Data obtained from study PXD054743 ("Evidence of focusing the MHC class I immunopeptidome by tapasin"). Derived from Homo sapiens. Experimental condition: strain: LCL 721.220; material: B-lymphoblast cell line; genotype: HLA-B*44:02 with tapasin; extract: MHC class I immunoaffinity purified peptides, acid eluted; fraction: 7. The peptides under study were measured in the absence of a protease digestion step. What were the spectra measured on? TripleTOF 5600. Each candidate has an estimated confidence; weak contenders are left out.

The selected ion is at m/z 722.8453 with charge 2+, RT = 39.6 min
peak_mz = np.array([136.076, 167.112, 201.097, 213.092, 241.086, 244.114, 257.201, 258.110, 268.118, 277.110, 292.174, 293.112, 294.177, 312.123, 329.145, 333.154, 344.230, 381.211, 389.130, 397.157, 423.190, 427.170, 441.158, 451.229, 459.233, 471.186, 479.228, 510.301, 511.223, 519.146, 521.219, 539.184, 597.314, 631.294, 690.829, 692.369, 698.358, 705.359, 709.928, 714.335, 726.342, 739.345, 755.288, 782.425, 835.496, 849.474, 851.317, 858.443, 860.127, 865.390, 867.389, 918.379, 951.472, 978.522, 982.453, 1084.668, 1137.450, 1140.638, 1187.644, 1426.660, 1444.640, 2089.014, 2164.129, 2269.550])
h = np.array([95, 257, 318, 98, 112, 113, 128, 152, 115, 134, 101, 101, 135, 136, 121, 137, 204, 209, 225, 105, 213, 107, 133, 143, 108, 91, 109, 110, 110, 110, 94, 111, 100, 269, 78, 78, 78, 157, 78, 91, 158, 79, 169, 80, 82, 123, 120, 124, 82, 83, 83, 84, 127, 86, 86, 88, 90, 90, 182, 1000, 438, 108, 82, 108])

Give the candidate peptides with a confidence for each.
{"QEAEEWYKSKF": "99%"}

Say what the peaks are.
136.076 (Imm-Y); 241.086 (b(2)-NH3); 258.110 (b(2)); 294.177 (y(2)); 312.123 (b(3)-NH3); 329.145 (b(3)); 344.230 (int(KSK)); 381.211 (y(3)); 441.158 (b(4)-NH3); 631.294 (b(10)-H2O++); 714.335 (prec-NH3++); 755.288 (b(6)-H2O); 858.443 (y(6)); 918.379 (b(7)-H2O)

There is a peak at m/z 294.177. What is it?
mz=294.177; ion=y(2); description=the last 2 residues (KF), charge 1+

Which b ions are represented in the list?
b2 and b3.

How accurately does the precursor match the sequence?
The calculated m/z is 722.8408, so the error is +6.2 ppm.